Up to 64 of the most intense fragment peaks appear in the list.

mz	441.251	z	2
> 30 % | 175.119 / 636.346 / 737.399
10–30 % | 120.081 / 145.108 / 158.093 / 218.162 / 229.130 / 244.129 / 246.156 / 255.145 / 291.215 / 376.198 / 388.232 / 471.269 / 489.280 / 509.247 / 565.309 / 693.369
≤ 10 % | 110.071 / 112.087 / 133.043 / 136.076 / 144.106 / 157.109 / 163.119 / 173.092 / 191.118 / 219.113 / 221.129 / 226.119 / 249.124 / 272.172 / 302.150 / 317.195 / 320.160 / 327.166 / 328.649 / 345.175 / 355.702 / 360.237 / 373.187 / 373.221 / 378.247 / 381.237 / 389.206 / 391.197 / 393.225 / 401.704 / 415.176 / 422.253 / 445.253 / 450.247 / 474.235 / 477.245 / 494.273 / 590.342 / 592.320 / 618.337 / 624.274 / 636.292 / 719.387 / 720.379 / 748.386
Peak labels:
175.119 → y1
636.346 → b5
218.162 → a1
471.269 → b4-H2O
145.108 → tag ion
158.093 → y1-NH3
120.081 → Imm-F
246.156 → b1
229.130 → y2-NH3
388.232 → b3
376.198 → y3-NH3
489.280 → b4
565.309 → y5
244.129 → internal-AAT
173.092 → internal-AT
494.273 → y4
618.337 → b5-H2O
302.150 → internal-ATF-H2O
317.195 → b2
249.124 → internal-TF
112.087 → Imm-R-NH3
221.129 → internal-TF-CO
219.113 → internal-FA
393.225 → y3
360.237 → a3
226.119 → internal-AAT-H2O
477.245 → y4-NH3
320.160 → internal-ATF
191.118 → internal-FA-CO
391.197 → internal-AATF
157.109 → y1-H2O
Rank 1: (+144.10)-TAATFAR, very high, 99%
Calculated monoisotopic mass: 880.4889 Da
Share of listed intensity explained: 59%
Bonds covered: 6 of 6
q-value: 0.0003
Source protein: Coatomer subunit alpha (Copa, Q8CIE6)
Organism: Mus musculus
Observed mass: 880.487 Da
Stretches of unproven order: none

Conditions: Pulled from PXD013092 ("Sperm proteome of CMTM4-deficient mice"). Sample species: Mus musculus. Digestion protease: trypsin. MS used: Q Exactive.